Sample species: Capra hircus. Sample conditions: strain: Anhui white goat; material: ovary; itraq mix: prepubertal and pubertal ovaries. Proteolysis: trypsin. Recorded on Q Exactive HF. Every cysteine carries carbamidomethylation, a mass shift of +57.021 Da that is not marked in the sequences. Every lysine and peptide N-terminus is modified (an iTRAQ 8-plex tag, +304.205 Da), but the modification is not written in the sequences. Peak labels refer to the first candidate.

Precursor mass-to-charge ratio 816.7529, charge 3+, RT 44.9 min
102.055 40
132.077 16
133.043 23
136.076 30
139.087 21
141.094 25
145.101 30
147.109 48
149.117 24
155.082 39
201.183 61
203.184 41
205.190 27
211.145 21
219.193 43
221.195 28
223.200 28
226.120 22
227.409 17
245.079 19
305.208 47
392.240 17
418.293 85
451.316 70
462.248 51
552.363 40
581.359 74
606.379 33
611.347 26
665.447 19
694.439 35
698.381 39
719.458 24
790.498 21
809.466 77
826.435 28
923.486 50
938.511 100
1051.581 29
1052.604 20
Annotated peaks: 938.51 b5+; 418.29 b1+; 809.47 b4+; 581.36 b2+; 451.32 y1+; 462.25 y6++; 923.49 y6+; 305.21 intact tag; 102.06 immonium E; 155.08 internal-PG; 698.38 y3+; 694.44 b3+; 136.08 immonium Y; 1051.58 b6+; 826.44 y5+; 611.35 y2+; 133.04 immonium C(cam)
Best match: LYLDELEGSSNPGASCK (99%)
Formula: C91[13C]14H170N26[15N]2O36S
Mass error: -3.9 ppm
Intensity explained: 57%
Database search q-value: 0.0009
Neutral mass: 2447.237 Da
Residues the ladder does not order: E7-N11, G13-A14